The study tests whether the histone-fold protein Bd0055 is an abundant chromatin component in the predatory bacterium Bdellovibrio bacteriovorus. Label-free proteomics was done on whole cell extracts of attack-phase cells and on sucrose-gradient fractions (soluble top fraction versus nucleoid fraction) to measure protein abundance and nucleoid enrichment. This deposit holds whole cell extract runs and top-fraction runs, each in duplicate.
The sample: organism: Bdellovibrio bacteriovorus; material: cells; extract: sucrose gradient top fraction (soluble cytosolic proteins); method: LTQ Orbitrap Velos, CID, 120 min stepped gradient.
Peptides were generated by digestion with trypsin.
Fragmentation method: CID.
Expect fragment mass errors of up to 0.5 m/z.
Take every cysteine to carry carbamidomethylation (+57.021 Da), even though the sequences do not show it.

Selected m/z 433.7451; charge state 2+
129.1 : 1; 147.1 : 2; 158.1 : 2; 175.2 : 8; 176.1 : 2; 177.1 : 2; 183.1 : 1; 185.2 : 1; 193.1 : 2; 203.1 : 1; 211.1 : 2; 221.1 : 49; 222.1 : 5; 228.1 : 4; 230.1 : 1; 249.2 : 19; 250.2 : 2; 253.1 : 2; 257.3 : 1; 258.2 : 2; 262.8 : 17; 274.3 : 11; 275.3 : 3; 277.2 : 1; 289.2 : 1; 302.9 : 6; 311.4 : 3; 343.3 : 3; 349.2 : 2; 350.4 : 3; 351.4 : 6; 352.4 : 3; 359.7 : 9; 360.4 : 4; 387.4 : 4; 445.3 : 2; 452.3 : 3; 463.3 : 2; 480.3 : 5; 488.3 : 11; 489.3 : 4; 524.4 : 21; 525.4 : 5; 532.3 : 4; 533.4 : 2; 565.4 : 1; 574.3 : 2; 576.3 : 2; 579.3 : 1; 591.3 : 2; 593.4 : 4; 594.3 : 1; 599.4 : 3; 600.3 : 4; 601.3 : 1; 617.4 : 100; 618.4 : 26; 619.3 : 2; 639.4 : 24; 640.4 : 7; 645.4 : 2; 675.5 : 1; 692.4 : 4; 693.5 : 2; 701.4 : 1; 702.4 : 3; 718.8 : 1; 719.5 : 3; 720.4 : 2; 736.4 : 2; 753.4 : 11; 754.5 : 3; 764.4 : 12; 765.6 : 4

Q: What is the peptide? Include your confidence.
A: INDHLVR
Confidence in the match: 99%

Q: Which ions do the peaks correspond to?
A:
175.2 y1+
228.1 b2+
262.8 y4++
274.3 y2+
343.3 b3+
387.4 y3+
452.3 a4+
480.3 b4+
524.4 y4+
525.4 y4+ iso1
593.4 b5+
594.3 b5+ iso1
639.4 y5+
640.4 y5+ iso1
692.4 b6+
693.5 b6+ iso1
753.4 y6+
754.5 y6+ iso1

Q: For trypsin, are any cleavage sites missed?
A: It has none.